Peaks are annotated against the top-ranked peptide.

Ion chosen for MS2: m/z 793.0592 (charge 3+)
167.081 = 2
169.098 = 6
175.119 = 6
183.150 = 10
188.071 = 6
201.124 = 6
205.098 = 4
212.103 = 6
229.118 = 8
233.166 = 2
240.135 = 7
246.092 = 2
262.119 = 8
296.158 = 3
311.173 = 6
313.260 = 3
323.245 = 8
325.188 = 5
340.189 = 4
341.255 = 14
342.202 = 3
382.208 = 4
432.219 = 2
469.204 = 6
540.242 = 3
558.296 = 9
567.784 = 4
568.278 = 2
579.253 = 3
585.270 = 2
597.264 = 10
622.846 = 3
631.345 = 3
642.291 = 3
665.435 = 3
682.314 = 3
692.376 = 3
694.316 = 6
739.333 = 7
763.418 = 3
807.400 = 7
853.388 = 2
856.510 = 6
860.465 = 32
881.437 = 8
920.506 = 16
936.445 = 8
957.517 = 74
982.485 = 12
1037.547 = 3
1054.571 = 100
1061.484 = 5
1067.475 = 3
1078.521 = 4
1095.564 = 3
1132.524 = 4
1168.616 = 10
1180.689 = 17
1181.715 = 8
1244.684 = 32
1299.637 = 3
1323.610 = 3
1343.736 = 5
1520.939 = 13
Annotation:
- y1 +R, 175.119
- y3 +QE, 432.219
- y5 +FI, 692.376
- y6 +A, 763.418
- y7 +P, 860.465
- y8 +P, 957.517
- y9 +P, 1054.571
- y10 +N, 1168.616
- y11 +M, 1299.637
- b3 +AAP, 240.135
- b4 +A, 311.173
- b5 +A, 382.208
- b9, 682.314
- b10 +G, 739.333
- b13 +PLE, 1078.521
- b15 +MN, 1323.610
- y9-NH3, 1037.547
- AP internal, 169.098
- NP internal, 212.103
- MN internal, 246.092
- PLE internal, 340.189
- PAAGGD internal, 469.204
- PLEMN internal, 585.270
Candidates, best first:
1. AAPAAGGDAGPLEMNPPPAFIQER [near certain, 99%]
Backbone bonds with an ion: 14 of 23; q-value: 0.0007; From protein: threonine--tRNA ligase (SMACR_03505, A0A8S8ZFC1); Protein's organism: Sordaria macrospora; Order taken from the database: A1-P3, G6-A9, P11-E13, F20-I21, Q22-E23

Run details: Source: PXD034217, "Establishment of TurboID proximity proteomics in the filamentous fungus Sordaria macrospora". Species: Sordaria macrospora. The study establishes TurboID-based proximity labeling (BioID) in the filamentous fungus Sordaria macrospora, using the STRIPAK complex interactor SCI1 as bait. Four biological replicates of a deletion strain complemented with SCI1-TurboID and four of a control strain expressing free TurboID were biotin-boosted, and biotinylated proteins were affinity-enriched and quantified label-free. Experimental condition: material: mycelium; medium: Sordaria Westergaard's medium with 50 nM biotin and 40 mg/L arginine; time: 4 days growth; treatment: biotin boost 10 µM, 30 min; extract: biotin affinity purification (Strep-Tactin). Cleavage enzyme: trypsin. The mass spectrometer used for acquisition was Q Exactive HF. Fragments with a clear isotope pattern were recalculated as singly charged ions.